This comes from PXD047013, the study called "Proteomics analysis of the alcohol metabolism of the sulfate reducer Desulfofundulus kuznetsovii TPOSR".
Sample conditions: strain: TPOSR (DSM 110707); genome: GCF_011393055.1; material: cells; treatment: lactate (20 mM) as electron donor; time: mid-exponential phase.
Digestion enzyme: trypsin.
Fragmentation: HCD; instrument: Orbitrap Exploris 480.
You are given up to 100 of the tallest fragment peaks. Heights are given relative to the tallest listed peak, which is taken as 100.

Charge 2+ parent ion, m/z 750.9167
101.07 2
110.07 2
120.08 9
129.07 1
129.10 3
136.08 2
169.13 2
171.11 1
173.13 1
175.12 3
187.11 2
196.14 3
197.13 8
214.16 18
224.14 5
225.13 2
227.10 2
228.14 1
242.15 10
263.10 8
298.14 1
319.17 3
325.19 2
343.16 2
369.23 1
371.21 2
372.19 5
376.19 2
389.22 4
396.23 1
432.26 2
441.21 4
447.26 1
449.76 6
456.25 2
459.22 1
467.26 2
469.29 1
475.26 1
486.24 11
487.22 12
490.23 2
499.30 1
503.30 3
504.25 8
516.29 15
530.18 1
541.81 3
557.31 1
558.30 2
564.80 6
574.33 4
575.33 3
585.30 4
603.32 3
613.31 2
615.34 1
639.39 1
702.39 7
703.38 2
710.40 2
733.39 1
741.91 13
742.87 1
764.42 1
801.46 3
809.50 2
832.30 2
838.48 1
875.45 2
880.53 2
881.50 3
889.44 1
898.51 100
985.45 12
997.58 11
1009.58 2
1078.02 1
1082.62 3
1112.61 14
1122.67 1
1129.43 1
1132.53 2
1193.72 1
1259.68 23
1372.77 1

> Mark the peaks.
a1 = 101.07, imm(F) = 120.08, internal VP-CO = 169.13, internal IG = 171.11, y1 = 175.12, internal VP = 197.13, a2 = 214.16, b2-H2O = 224.14, b2-NH3 = 225.13, internal VQ = 228.14, b2 = 242.15, internal FD = 263.10, y3 = 319.17, internal PVQ = 325.19, b3-H2O = 371.21, b3-NH3 = 372.19, internal LFD = 376.19, b3 = 389.22, internal PVQA = 396.23, y4 = 432.26, y9(2+) = 449.76, internal FDVP = 459.22, internal PVQAA = 467.26, internal LFDV = 475.26, b4-H2O = 486.24, b4-NH3 = 487.22, y10(2+) = 499.30, y5 = 503.30, b4 = 504.25, y6-NH3 = 557.31, y6 = 574.33, b5-H2O = 585.30, b5 = 603.32, y7 = 702.39, prec-H2O(2+) = 741.91, y8 = 801.46, y9-NH3 = 881.50, y9 = 898.51, y10 = 997.58, y11 = 1112.61, y12 = 1259.68, y13 = 1372.77

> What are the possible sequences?
1) QLFDVPVQAAIGSR: 99%